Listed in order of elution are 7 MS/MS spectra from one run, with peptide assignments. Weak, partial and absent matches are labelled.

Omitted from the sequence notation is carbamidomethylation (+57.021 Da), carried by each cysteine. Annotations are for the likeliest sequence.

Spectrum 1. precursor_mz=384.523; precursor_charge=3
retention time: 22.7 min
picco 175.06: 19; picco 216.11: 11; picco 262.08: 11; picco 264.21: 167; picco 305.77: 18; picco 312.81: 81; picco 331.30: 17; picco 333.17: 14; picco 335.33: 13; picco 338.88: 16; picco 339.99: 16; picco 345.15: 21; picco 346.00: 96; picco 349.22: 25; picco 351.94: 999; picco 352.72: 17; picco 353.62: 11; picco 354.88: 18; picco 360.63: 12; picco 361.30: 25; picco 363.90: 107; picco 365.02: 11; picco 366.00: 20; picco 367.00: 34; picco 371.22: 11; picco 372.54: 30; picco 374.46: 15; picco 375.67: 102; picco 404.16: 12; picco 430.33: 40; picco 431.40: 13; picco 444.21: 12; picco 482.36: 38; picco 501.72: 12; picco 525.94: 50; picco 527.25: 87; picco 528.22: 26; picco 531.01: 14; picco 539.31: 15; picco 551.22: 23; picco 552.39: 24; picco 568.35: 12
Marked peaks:
- 351.94: precursor-H3PO4+++
- 264.21: y5++ or b5-H3PO4++
- 346.00: y6-H2O++ or y6-NH3++
- 527.25: y5
- 312.81: b6-H3PO4++
- 525.94: y9++
- 430.33: y4
- 482.36: y8++
- 528.22: y5 M+1
- 361.30: b7-H3PO4++
- 345.15: b3
- 431.40: y4 M+1
Proposed peptide: TSRVT[+79.9663]PPASR
Conf.: 0.99
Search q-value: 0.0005; Protein: Coiled-coil-helix-coiled-coil-helix domain-containing protein 2 (Chchd2, Q9D1L0)

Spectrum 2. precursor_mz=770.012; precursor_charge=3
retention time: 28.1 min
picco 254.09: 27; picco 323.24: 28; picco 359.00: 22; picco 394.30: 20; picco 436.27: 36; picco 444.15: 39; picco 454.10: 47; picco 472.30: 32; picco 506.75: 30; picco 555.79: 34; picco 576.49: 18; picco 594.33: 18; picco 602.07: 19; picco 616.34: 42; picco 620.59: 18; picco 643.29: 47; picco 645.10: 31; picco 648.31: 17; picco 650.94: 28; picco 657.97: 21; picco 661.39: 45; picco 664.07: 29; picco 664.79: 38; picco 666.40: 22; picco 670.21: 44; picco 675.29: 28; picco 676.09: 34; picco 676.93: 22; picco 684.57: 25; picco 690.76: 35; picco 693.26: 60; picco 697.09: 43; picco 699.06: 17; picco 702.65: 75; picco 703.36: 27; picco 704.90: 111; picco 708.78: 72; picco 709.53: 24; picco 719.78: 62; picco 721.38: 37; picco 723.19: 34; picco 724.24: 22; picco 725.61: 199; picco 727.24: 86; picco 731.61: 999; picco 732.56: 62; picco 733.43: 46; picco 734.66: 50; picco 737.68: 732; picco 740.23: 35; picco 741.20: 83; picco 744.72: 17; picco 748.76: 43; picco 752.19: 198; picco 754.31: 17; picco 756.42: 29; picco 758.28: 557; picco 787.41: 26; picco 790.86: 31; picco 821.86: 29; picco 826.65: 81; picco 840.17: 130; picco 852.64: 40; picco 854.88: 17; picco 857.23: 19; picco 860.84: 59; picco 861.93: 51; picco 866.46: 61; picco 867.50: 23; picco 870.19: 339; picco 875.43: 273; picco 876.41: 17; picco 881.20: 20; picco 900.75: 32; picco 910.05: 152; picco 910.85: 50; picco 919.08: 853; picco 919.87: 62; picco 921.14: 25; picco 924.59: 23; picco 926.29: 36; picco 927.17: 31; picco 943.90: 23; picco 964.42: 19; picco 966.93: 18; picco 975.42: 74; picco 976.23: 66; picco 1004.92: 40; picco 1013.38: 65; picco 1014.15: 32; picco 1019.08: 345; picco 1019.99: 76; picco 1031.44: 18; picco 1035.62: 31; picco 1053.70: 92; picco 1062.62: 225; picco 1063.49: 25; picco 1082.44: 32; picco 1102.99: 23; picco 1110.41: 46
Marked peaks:
- 919.08: y17++
- 737.68: precursor-H3PO4+++
- 1019.08: y19++
- 870.19: y17-H3PO4++
- 875.43: y16++
- 1062.62: y20++
- 910.05: y17-H2O++
- 840.17: y15++
- 1053.70: y20-H2O++
- 727.24: b8-NH3
- 741.20: b15++ or y21+++
- 826.65: y16-H3PO4++
- 661.39: y6
- 472.30: b5
- 787.41: y8-H3PO4
Proposed peptide: SPSSLSANVTSS[+79.9663]PKGS[+79.9663]PSSSRK
Conf.: 0.30
Alternative assignments: SPSSLSANVTSS[+79.9663]PKGSPSS[+79.9663]SRK (0.20); SPSSLSANVTSS[+79.9663]PKGSPSSS[+79.9663]RK (0.15); SPSSLSANVTSS[+79.9663]PKGSPS[+79.9663]SSRK (0.15)
Localization is not certain.
Protein: Ubiquitin carboxyl-terminal hydrolase 32 (Usp32, F8VPZ3)

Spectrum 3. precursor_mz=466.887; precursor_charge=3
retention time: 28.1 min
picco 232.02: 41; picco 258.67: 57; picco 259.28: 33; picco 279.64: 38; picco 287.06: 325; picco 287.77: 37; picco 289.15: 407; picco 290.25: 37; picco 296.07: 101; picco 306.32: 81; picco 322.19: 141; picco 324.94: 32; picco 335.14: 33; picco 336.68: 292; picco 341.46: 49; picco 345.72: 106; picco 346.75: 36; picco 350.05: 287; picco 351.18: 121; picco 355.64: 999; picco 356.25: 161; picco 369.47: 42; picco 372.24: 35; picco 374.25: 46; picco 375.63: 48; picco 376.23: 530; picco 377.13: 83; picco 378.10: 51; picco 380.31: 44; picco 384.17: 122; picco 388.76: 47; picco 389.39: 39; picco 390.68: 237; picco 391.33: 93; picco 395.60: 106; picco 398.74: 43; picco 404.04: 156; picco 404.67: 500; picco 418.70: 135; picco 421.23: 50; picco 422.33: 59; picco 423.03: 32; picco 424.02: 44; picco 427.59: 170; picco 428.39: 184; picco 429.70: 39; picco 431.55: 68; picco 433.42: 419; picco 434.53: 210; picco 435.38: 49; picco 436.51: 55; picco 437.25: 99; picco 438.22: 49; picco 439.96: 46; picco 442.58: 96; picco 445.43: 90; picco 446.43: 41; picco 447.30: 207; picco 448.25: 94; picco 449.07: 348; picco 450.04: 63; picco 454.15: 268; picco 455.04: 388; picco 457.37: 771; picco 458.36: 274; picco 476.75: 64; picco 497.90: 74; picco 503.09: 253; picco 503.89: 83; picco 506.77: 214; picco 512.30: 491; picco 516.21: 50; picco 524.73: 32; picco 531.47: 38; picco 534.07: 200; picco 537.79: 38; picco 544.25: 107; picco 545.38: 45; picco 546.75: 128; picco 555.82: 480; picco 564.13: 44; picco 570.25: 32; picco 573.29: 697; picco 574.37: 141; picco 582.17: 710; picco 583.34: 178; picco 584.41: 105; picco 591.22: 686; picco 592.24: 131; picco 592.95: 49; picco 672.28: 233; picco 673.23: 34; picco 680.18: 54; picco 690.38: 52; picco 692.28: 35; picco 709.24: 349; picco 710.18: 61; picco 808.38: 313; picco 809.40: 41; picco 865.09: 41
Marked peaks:
- 355.64: b8-H3PO4++ or b7++
- 591.22: y7
- 376.23: y4
- 404.67: b8++
- 512.30: b11++
- 555.82: b12++
- 433.42: b9++
- 289.15: y3
- 709.24: b7
- 808.38: b8
- 506.77: b12-H3PO4++
- 447.30: y5
- 534.07: y6
- 592.24: y7 M+1
- 384.17: b9-H3PO4++
- 345.72: y8++
- 296.07: a2 or y7++
- 377.13: y4 M+1
- 306.32: b7-H3PO4++
- 710.18: b7 M+1
- 690.38: y8
- 809.40: b8 M+1
Proposed peptide: S[+79.9663]RSLGGAVGSASGGR
Conf.: 0.65
Alternative assignments: SRS[+79.9663]LGGAVGSASGGR (0.30)
Localization is not certain.
Protein: E3 ubiquitin-protein ligase ZNRF2 (Znrf2, Q71FD5)

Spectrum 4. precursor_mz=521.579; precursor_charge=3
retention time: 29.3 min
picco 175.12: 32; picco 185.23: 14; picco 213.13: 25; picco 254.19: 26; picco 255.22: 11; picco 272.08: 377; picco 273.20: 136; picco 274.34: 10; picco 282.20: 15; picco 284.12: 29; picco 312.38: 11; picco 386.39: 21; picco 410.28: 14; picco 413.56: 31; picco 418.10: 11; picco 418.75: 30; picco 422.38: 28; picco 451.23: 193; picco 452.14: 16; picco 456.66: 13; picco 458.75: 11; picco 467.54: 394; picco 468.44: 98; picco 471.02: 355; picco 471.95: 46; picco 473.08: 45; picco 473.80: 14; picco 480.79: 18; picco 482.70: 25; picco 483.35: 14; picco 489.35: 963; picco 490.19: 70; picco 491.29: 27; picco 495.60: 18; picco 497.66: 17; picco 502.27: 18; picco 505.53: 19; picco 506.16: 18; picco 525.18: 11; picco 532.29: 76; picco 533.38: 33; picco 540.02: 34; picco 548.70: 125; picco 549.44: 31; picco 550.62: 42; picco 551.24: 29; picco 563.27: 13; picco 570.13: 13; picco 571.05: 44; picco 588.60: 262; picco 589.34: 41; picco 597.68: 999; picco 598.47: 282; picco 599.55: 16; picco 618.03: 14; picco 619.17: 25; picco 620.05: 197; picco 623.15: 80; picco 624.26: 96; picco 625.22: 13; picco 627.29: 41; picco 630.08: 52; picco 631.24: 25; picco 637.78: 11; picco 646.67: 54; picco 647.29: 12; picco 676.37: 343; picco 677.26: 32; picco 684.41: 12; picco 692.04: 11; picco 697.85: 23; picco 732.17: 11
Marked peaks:
- 597.68: b11-H3PO4++
- 489.35: precursor-H3PO4+++
- 467.54: y8++
- 272.08: y2
- 471.02: b8++
- 451.23: y11+++
- 623.15: y5
- 532.29: b5-H3PO4
- 630.08: b5
- 550.62: y9++
- 533.38: b5-H3PO4 M+1
- 175.12: y1
- 631.24: b5 M+1
- 619.17: y10++
- 213.13: b2
Proposed peptide: VLLHS[+79.9663]PGRPSS[+79.9663]PR
Conf.: 0.95
Protein: PDZ and LIM domain protein 2 (Pdlim2, Q8R1G6)

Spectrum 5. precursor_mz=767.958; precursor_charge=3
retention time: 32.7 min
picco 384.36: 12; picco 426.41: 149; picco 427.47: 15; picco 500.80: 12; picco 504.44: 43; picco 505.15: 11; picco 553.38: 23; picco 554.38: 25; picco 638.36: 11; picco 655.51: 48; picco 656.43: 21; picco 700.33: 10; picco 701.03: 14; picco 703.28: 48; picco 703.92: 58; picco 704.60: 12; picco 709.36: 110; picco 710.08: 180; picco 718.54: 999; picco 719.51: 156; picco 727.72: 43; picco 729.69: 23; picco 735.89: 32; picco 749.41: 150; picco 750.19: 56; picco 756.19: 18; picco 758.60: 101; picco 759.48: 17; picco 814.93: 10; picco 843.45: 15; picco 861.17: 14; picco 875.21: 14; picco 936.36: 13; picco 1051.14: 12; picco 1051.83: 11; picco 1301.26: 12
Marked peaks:
- 749.41: y6-H2O
- 703.92: b13++
- 553.38: b10++
Proposed peptide: EADDDEEADDDVSEMPS[+79.9663]PKK
Conf.: 0.80
Alternative assignments: EADDDEEADDDVS[+79.9663]EMPSPKK (0.10)
Localization is not certain.
Protein: DNA (cytosine-5)-methyltransferase 1 (Dnmt1, P13864)

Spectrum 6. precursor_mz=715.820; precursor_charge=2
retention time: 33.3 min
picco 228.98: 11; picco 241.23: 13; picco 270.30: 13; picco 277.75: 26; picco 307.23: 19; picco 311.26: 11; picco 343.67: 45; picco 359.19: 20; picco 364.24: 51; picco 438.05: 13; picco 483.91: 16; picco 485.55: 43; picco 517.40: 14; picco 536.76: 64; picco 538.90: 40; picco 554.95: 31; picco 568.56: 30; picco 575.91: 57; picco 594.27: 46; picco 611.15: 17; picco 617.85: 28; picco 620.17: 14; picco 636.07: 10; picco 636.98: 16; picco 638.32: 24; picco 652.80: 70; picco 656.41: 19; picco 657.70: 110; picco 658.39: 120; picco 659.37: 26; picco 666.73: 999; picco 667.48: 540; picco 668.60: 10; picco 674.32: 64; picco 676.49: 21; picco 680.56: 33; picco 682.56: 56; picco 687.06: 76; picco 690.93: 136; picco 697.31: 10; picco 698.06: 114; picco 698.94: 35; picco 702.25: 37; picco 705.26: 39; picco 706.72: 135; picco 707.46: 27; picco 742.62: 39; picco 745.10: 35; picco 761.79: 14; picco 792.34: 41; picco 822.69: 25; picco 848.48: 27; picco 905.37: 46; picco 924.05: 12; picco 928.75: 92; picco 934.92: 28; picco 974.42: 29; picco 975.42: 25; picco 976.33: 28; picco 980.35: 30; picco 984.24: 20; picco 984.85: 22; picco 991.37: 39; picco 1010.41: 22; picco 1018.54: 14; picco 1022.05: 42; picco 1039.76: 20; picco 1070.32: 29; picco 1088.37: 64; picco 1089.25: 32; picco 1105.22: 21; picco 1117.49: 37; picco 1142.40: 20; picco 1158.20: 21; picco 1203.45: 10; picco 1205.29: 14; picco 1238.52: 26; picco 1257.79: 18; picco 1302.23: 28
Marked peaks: none
Proposed peptide: no peptide assigned

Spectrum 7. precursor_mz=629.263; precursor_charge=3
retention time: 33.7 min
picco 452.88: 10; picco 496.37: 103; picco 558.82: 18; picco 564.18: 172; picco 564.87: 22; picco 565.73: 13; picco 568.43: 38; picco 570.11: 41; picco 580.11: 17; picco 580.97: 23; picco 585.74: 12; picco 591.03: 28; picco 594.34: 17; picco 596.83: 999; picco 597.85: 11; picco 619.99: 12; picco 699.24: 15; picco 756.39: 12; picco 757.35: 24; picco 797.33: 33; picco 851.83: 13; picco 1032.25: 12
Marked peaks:
- 596.83: precursor-H3PO4+++
- 496.37: y8++
- 797.33: b6-H3PO4
- 757.35: y6
Proposed peptide: IYRS[+79.9663]QS[+79.9663]PHYFQSGR
Conf.: 0.80
Alternative assignments: IY[+79.9663]RSQS[+79.9663]PHYFQSGR (0.10)
Localization is not certain.
Protein: G patch domain-containing protein 8 (Gpatch8, A2A6A1)

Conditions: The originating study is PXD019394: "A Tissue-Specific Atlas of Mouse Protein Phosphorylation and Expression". The origin of the sample is Mus musculus. Tissue protein extracts separated by SDS-PAGE (65 µg), gel slices digested in-gel with trypsin; phosphopeptides enriched by SCX fractionation and IMAC; LC-MS/MS on LTQ-Velos-Orbitrap. Recorded for this sample: run type: fraction series; material: testis; extract: phosphopeptides, SCX-IMAC enrichment; fraction: 10. Digestion: trypsin. Fragmentation was carried out by CID. Expect fragment mass errors of up to 0.5 m/z.